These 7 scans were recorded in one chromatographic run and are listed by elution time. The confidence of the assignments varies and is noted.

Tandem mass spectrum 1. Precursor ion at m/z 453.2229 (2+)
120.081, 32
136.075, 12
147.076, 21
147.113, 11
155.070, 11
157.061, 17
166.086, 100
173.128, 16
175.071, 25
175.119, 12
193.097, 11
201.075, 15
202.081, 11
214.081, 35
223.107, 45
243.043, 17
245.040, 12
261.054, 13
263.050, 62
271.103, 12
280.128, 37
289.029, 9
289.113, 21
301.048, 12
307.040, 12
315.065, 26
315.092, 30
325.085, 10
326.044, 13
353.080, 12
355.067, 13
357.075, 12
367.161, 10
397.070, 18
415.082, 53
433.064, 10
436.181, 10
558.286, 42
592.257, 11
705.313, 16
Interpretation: M(ox)SLPQGEK
Chance of being right: 25%
Fragment matches:
147.113,y1
558.286,y5

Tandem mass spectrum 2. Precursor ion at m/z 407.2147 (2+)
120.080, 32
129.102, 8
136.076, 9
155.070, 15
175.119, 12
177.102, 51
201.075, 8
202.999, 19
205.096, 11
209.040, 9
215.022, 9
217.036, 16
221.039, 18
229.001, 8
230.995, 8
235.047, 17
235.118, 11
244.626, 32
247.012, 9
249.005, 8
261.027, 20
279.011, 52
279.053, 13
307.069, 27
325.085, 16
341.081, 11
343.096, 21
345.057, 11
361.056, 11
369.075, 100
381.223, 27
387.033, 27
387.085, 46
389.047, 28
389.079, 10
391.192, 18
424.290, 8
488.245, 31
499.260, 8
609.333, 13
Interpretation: no peptide assigned

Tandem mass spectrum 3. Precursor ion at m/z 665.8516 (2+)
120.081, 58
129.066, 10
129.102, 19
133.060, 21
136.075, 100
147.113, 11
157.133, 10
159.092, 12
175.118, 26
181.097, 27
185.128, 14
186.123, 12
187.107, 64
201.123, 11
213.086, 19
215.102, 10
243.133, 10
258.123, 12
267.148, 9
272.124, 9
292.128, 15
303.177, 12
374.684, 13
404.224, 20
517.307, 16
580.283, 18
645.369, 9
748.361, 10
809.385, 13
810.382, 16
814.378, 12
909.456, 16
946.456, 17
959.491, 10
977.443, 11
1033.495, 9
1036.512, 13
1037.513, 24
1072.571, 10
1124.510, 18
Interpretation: ALLSPTPPDYTR
Chance of being right: 80%
Fragment matches:
136.075,immonium Y
157.133,a2
175.118,y1
185.128,b2
374.684,y6++
748.361,y6
946.456,y8
1033.495,y9

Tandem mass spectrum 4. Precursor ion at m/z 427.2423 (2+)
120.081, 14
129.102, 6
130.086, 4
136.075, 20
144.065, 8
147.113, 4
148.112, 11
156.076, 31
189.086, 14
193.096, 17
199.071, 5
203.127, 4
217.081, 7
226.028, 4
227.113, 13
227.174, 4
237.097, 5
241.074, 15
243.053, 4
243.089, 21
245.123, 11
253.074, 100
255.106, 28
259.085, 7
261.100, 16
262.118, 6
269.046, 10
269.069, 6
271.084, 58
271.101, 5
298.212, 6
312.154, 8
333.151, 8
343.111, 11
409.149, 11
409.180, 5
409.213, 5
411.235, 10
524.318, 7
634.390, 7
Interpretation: DTLLALAH
Chance of being right: 99%
Fragment matches:
156.076,y1
189.086,a2
199.071,b2-H2O
217.081,b2
227.113,y2
312.154,b3-H2O
411.235,y4
524.318,y5

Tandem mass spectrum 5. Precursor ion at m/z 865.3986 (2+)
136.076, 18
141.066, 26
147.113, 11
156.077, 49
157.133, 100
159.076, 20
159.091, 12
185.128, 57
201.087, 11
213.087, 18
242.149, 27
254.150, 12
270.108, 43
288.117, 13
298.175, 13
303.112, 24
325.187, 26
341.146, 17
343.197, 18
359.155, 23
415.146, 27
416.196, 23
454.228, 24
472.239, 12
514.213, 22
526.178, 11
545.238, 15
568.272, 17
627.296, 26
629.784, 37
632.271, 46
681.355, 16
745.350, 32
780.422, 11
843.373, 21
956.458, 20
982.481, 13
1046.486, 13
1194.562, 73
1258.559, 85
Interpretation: AIGTEPDSDVLSEIM(ox)H
Chance of being right: 99%
Fragment matches:
141.066,int GT-H2O
156.077,y1
157.133,a2
159.076,int GT
185.128,b2
213.087,int PD
242.149,b3
270.108,int GTE-H2O
288.117,int GTE
303.112,y2
325.187,b4-H2O
343.197,b4
415.146,int PDSD
416.196,y3
454.228,b5-H2O
472.239,b5
514.213,int PDSDV
545.238,y4
568.272,y5-CH4SO
627.296,int PDSDVL
629.784,y11++
632.271,y5
681.355,y6-CH4SO
745.350,y6
780.422,y7-CH4SO
982.481,y9-CH4SO
1046.486,y9
1194.562,y11-CH4SO
1258.559,y11

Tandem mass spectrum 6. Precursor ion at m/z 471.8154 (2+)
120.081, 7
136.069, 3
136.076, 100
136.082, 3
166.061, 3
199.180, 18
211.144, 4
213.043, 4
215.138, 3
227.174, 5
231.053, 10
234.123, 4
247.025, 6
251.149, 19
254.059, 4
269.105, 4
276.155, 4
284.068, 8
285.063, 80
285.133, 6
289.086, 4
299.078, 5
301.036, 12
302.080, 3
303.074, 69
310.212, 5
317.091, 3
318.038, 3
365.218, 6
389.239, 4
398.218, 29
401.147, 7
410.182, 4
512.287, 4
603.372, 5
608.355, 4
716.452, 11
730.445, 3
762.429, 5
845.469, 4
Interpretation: LLLTLLEK
Chance of being right: 60%
Fragment matches:
199.180,a2
227.174,b2
276.155,y2
389.239,y3
603.372,y5
716.452,y6

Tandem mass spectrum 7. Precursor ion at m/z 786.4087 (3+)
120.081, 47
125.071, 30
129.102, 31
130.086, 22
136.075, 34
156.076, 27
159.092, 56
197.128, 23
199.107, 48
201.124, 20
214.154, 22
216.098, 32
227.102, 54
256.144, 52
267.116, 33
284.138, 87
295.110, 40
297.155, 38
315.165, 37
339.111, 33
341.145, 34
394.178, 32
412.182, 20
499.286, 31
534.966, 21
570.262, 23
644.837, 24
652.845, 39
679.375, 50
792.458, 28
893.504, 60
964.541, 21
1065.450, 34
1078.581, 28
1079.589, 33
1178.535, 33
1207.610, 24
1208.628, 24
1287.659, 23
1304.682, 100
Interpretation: VSQIAAAEPWPENATLYQQLK
Chance of being right: 90%
Fragment matches:
129.102,y1-H2O
130.086,y1-NH3
136.075,immonium Y
159.092,immonium W
199.107,int EP-CO
216.098,int SQ
227.102,int EP
256.144,int PW-CO
284.138,int PW
297.155,b3-H2O
315.165,b3
341.145,int PEN
412.182,int PENA
499.286,b5
652.845,y11++
679.375,y5
792.458,y6
893.504,y7
964.541,y8
1078.581,y9
1079.589,y9 M+1
1287.659,y11-NH3
1304.682,y11

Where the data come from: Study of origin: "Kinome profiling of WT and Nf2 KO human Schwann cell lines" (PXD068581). The sample was taken from Homo sapiens. Experimental condition: strain: hTERT ipn02.3 2lambda Schwann cell line; material: cultured Schwann cells; genotype: NF2 knockout; clone: NF2 knockout clone 3; medium: DMEM with 10% fetal bovine serum; extract: multiplexed kinase inhibitor bead (MIB) enrichment. Digest: trypsin. MS/MS on Q Exactive HF, fragmentation by HCD.